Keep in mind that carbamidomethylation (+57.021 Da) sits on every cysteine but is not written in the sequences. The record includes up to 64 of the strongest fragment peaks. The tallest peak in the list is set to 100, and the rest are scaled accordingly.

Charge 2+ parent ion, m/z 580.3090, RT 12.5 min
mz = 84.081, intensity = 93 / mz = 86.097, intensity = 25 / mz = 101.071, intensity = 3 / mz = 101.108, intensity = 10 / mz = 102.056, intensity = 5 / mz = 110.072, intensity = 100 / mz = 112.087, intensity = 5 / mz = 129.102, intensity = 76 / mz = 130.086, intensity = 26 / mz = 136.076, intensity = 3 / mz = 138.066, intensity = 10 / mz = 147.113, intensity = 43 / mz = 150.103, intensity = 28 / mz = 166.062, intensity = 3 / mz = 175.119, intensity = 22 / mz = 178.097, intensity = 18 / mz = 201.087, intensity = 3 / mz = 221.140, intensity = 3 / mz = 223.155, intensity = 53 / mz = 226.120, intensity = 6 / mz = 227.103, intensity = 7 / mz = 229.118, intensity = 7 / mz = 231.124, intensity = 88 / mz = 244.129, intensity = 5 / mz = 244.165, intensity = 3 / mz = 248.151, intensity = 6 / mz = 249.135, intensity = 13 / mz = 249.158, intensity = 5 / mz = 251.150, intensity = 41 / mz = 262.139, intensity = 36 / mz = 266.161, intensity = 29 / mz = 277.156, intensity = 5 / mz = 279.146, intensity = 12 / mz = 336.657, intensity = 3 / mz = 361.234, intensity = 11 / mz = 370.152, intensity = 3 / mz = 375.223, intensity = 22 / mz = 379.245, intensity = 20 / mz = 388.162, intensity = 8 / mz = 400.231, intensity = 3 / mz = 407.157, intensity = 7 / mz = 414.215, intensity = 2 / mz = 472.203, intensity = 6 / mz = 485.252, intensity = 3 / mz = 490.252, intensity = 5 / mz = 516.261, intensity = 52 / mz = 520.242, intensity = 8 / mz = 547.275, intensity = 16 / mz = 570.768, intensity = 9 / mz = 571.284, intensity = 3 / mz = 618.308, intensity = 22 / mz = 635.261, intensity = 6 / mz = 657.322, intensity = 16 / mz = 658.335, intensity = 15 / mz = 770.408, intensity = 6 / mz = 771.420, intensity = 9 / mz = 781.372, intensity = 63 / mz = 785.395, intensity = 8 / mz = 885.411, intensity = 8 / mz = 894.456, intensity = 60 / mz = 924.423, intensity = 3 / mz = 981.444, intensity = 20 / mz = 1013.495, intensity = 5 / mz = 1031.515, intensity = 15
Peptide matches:
- KHIYAGDLDK (very high, 99%)
PTMs: none
Precursor mass error: +0.1 ppm
Share of listed intensity explained: 72%
Backbone bonds with an ion: 9 of 9
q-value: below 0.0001
Protein's organism: Myxococcus xanthus
Precursor neutral mass: 1158.603 Da
Labelled peaks:
| m/z | ion |
|---|---|
| 110.072 | imm(H) |
| 84.081 | imm(K-NH3) |
| 129.102 | y1-H2O |
| 781.372 | y7 |
| 894.456 | y8 |
| 223.155 | int. HI-CO |
| 516.261 | y9^2 |
| 147.113 | y1 |
| 251.150 | int. HI |
| 262.139 | y2 |
| 266.161 | b2 |
| 130.086 | y1-NH3 |
| 86.097 | imm(L/I) |
| 618.308 | y6 |
| 375.223 | y3 |
| 379.245 | b3 |
| 547.275 | y5 |
| 1031.515 | y9 |
| 249.135 | b2-NH3 |
| 361.234 | b3-H2O |
| 101.108 | a1 |
| 785.395 | b7 |
| 407.157 | int. YAGD |
| 229.118 | int. DL |
| 248.151 | b2-H2O |
| 277.156 | int. IY |
| 244.129 | y2-H2O |
| 1013.495 | b9 |
| 249.158 | int. IY-CO |
| 490.252 | y4 |
| 485.252 | int. HIYA |
| 136.076 | imm(Y) |
| 414.215 | int. HIY |

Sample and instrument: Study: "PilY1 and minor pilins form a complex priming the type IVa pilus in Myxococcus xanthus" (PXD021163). The analysed material came from Myxococcus xanthus DK 1622. Recorded for this sample: strain: DK1622 derivative. Digestion of the proteins employed trypsin. The spectra were recorded on Q Exactive.